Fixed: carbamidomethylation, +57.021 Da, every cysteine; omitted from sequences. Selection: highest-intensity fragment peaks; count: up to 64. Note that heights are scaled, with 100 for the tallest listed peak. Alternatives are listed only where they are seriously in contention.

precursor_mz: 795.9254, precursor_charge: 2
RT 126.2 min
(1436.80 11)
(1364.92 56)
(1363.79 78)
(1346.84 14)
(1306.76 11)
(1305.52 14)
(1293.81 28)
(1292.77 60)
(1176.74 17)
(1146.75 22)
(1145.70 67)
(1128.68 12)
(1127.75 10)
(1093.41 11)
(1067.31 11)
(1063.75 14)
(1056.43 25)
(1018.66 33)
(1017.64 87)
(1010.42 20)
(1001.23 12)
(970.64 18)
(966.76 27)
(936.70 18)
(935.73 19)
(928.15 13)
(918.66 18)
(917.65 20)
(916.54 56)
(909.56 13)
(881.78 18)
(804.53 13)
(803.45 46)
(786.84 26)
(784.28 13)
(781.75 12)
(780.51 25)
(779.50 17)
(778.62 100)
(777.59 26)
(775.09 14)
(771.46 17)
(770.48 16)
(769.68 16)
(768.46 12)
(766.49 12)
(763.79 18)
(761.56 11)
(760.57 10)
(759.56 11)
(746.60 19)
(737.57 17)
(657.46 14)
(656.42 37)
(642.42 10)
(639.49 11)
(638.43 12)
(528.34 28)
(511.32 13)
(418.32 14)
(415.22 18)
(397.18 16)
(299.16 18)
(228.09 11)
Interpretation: VQAFQTLFQLEMK[Label:13C(6)15N(2)] [high]
Elemental formula: C67[13C]6H115N15[15N]2O20S
Error: -0.3 ppm
Intensity explained: 58%
Cleavages seen: 11 of 12
From protein: Transcription antitermination protein NusB (nusB, A6QH69)
Protein positions: 8-20
Observed mass: 1589.836 Da
Residues whose order the peaks leave open: E11-M12
Annotation:
(1436.80 11) <b12>
(1364.92 56) <y11 isotope>
(1363.79 78) <y11>
(1346.84 14) <?>
(1306.76 11) <?>
(1305.52 14) <?>
(1293.81 28) <y10 isotope>
(1292.77 60) <y10>
(1176.74 17) <b10>
(1146.75 22) <y9 isotope>
(1145.70 67) <y9>
(1128.68 12) <y9-NH3>
(1127.75 10) <?>
(1093.41 11) <?>
(1067.31 11) <?>
(1063.75 14) <b9>
(1056.43 25) <?>
(1018.66 33) <y8 isotope>
(1017.64 87) <y8>
(1010.42 20) <?>
(1001.23 12) <?>
(970.64 18) <?>
(966.76 27) <?>
(936.70 18) <?>
(935.73 19) <?>
(928.15 13) <?>
(918.66 18) <?>
(917.65 20) <y7 isotope>
(916.54 56) <y7>
(909.56 13) <?>
(881.78 18) <?>
(804.53 13) <y6 isotope>
(803.45 46) <y6>
(786.84 26) <parent-H2O++>
(784.28 13) <?>
(781.75 12) <?>
(780.51 25) <?>
(779.50 17) <?>
(778.62 100) <?>
(777.59 26) <?>
(775.09 14) <?>
(771.46 17) <b7-NH3>
(770.48 16) <b7-H2O>
(769.68 16) <?>
(768.46 12) <?>
(766.49 12) <?>
(763.79 18) <?>
(761.56 11) <?>
(760.57 10) <?>
(759.56 11) <?>
(746.60 19) <y12++>
(737.57 17) <?>
(657.46 14) <y5 isotope>
(656.42 37) <y5>
(642.42 10) <?>
(639.49 11) <?>
(638.43 12) <y5-H2O>
(528.34 28) <y4>
(511.32 13) <y4-NH3>
(418.32 14) <a4>
(415.22 18) <y3>
(397.18 16) <?>
(299.16 18) <b3>
(228.09 11) <b2>

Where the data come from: Species sampled: Staphylococcus aureus subsp. aureus str. Newman. Proteolysis was carried out with trypsin. Fragmentation type: CID. Fragment masses are of low resolution, good to about 0.5 m/z.